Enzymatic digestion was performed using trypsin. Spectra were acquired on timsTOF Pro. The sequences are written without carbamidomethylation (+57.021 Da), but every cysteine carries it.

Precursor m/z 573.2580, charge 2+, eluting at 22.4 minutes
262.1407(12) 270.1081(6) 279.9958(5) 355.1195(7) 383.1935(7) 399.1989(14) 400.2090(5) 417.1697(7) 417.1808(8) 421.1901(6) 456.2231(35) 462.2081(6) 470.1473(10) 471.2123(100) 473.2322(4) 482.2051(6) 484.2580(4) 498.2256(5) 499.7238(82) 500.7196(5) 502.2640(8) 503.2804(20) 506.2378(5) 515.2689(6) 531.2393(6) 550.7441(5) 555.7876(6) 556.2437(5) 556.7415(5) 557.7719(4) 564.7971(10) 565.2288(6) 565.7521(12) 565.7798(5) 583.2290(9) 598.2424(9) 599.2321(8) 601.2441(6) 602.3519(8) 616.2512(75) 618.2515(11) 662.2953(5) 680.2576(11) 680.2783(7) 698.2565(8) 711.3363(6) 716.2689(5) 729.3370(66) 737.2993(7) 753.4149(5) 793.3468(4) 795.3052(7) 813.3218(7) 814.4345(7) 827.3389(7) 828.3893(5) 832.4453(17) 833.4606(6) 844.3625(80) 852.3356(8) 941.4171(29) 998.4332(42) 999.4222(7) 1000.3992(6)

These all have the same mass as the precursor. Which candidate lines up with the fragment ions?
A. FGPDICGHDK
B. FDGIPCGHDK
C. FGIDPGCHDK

Option A. The counts of b and y ions that match are 11 for A, 6 for B and 7 for C.

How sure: firm
Ion assignments:
m/z 262.1407: y2
m/z 399.1989: y3
m/z 456.2231: y4
m/z 616.2512: y5
m/z 729.3370: y6
m/z 844.3625: y7
m/z 941.4171: y8
m/z 471.2123: y8²⁺
m/z 998.4332: y9
m/z 499.7238: y9²⁺
m/z 417.1808: b4
m/z 598.2424: y5-H2O
m/z 599.2321: y5-NH3
m/z 711.3363: y6-H2O
m/z 827.3389: y7-NH3
m/z 462.2081: y8-H2O²⁺
m/z 270.1081: internal-GPD
m/z 355.1195: internal-CGH
m/z 383.1935: internal-GPDI
m/z 470.1473: internal-CGHD